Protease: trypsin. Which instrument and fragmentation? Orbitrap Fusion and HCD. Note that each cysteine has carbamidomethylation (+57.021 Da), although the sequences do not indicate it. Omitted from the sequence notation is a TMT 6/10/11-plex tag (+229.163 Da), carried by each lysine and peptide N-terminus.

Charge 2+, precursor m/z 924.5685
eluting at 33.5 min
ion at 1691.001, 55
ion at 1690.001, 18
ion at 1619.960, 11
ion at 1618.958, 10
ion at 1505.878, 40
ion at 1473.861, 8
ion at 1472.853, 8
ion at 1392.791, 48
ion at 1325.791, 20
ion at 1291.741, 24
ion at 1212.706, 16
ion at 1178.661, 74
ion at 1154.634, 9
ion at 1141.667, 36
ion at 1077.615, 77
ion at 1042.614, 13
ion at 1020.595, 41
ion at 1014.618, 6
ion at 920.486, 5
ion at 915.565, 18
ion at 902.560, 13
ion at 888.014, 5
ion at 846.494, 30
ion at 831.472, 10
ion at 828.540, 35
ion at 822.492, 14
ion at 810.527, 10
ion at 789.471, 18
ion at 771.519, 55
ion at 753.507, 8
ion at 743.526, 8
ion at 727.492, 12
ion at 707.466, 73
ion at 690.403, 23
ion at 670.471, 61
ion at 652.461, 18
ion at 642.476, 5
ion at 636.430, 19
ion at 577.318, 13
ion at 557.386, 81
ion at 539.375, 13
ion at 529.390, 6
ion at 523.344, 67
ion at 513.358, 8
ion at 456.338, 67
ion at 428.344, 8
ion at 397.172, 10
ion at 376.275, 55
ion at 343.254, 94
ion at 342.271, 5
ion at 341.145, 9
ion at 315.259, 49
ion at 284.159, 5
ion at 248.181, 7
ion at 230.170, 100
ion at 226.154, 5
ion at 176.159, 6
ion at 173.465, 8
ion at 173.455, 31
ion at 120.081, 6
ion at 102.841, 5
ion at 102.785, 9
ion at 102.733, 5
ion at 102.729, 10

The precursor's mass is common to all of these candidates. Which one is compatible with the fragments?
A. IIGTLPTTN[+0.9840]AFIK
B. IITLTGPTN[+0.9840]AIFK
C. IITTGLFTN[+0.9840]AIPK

IITLTGPTN[+0.9840]AIFK, labeled B. b and y ion matches: 13 for A, 21 for B and 10 for C.

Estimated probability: 99%
Peak identities:
m/z 120.081: imm. F
m/z 230.170: tag ion
m/z 315.259: a1
m/z 343.254: b1
m/z 376.275: y1
m/z 428.344: a2
m/z 456.338: b2
m/z 523.344: y2
m/z 529.390: a3
m/z 539.375: b3-18
m/z 557.386: b3
m/z 636.430: y3
m/z 642.476: a4
m/z 652.461: b4-18
m/z 670.471: b4
m/z 707.466: y4
m/z 743.526: a5
m/z 753.507: b5-18
m/z 771.519: b5
m/z 810.527: b6-18
m/z 822.492: y5
m/z 828.540: b6
m/z 915.565: precursor-18^2+
m/z 1020.595: y7
m/z 1077.615: y8
m/z 1141.667: b9
m/z 1178.661: y9
m/z 1212.706: b10
m/z 1291.741: y10
m/z 1325.791: b11
m/z 1392.791: y11
m/z 1472.853: b12
m/z 1473.861: b12 isotope
m/z 1505.878: y12